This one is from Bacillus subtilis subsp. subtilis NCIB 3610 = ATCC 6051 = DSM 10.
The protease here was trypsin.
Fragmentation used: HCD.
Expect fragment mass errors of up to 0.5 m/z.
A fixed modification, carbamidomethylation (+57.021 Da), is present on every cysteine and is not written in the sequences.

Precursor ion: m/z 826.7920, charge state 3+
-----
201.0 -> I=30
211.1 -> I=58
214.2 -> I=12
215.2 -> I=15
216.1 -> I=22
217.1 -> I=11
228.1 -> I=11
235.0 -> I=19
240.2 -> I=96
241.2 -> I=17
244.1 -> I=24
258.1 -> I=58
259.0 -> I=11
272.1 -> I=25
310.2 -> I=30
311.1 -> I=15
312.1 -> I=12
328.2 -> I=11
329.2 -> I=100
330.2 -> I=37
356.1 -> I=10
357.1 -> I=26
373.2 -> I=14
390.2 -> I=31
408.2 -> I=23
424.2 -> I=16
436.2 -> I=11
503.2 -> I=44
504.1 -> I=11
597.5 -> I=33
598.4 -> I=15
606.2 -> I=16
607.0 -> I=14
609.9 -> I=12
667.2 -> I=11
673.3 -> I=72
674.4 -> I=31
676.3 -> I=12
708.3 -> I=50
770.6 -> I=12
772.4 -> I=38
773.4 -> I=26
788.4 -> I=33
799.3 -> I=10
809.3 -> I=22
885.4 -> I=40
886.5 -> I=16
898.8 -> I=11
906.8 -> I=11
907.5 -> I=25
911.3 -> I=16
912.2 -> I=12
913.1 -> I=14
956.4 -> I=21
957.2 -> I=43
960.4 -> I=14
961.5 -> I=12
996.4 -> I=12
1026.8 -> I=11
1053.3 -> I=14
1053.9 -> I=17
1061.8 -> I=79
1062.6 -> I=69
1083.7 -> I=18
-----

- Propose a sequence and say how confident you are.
  ISGVPIVNNEEDQK[Butyryl]LVGIITNR
Certainty: probable, 85%
Competing matches: n/a

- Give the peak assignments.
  [(1061.8, "y18(2+)"), (673.3, "y6"), (258.1, "b3"), (708.3, "y18(3+)"), (503.2, "y4"), (885.4, "y8"), (772.4, "y7"), (674.4, "y6 iso1"), (390.2, "y3"), (201.0, "b2"), (357.1, "b4"), (272.1, "y2-NH3"), (956.4, "y16(2+)"), (1083.7, "y9"), (886.5, "y8 iso1"), (906.8, "y15(2+)"), (504.1, "y4 iso1"), (436.2, "b5-H2O")]

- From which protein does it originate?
  Inosine-5'-monophosphate dehydrogenase (guaB, P21879), residues 120 to 141.

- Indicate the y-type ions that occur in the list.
  y3, y4, y6, y7, y8, y9, y15, y16 and y18.

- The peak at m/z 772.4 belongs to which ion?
  The peak at m/z 772.4 is assigned to y7, which represents the last 7 residues (VGIITNR), charge 1+.

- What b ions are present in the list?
  b2, b3 and b4.